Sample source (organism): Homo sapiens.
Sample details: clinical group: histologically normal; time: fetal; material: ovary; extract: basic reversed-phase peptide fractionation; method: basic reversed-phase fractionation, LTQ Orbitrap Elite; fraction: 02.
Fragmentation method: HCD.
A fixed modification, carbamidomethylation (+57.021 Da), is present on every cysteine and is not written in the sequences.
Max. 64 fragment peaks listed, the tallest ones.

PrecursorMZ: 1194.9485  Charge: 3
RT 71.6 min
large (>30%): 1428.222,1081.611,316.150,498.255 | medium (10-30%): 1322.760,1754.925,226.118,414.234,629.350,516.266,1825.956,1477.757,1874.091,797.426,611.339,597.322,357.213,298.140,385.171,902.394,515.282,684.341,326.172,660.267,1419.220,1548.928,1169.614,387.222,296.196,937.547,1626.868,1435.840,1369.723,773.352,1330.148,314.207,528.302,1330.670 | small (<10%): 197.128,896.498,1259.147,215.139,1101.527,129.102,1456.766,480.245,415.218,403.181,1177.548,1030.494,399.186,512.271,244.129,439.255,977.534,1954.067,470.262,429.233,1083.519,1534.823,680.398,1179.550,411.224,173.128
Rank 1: LSDVTLVPVSCSELEKAGAGLSSLCLVLSTRPHS [strong]
Modifications: only the fixed ones | Chemical formula: C153H260N42O52S2 | Monoisotopic mass: 3581.8433 Da | Intensity explained: 54% | Bonds covered: 15 of 33 | Source protein: Putative hydrolase DDAH2 (DDAH2, O95865) | Observed mass: 3581.824 Da | Order taken from the database: L1-D3, P8-E15, G18-A19, G20-L21, S23-L24, C25-L26, S29-S34
Peak assignments: 684.341 is y6, 797.426 is y7, 896.498 is y8, 1169.614 is y10, 1369.723 is y12, 1456.766 is y13, 1626.868 is y15, 1754.925 is y17, 1825.956 is y18, 1954.067 is y19, 977.534 is y19++, 1428.222 is y27++, 1477.757 is y28++, 316.150 is b3, 415.218 is b4, 516.266 is b5, 629.350 is b6, 1419.220 is y27-H2O++, 298.140 is b3-H2O, 498.255 is b5-H2O, 611.339 is b6-H2O, 173.128 is a2, 387.222 is a4, 197.128 is int VP, 215.139 is int TL, 296.196 is int VPV, 314.207 is int VTL, 403.181 is int SDVT, 429.233 is int DVTL, 660.267 is int PVSCSE